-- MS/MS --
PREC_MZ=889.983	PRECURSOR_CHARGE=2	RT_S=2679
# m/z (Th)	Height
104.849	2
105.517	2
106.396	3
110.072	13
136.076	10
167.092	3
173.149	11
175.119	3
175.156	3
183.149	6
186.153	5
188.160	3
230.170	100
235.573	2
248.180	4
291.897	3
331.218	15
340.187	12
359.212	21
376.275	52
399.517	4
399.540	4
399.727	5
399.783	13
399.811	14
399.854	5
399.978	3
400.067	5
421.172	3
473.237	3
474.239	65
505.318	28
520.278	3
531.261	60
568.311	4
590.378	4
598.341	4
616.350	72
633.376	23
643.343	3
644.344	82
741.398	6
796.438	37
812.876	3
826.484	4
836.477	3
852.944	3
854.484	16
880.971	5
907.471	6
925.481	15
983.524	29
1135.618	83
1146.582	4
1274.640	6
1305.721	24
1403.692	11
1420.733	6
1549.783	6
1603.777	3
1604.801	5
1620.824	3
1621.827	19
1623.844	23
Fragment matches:
376.275,y1
505.318,y2
633.376,y3
796.438,y4
925.481,y5
1135.618,y7
568.311,y7^2
1305.721,y9
359.212,b1
474.239,b2
531.261,b3
644.344,b4
741.398,b5
854.484,b6
983.524,b7
1146.582,b8
1274.640,b9
1403.692,b10
616.350,y3-NH3
907.471,y5-H2O
836.477,b6-H2O
331.218,a1
826.484,a6
880.971,p-H2O^2
340.187,int(PLE)
421.172,int(EYQ)
136.076,imm(Y)
230.170,intact tag
Putative IDs:
  [TMT6plex]-EN[Deamidated]GLPLEYQEK[TMT6plex], secure, 99%
Modifications: a TMT 6/10/11-plex tag on the N-terminus, deamidation on N2 and a TMT 6/10/11-plex tag on K11
Chemical formula: C74[13C]8H129N15[15N]2O26
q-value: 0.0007
Residues whose order the peaks leave open: none

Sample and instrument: The sample originates from Rattus norvegicus. Proteins were cut into peptides with trypsin. Peptides were fragmented with HCD and the spectra were recorded on Q Exactive.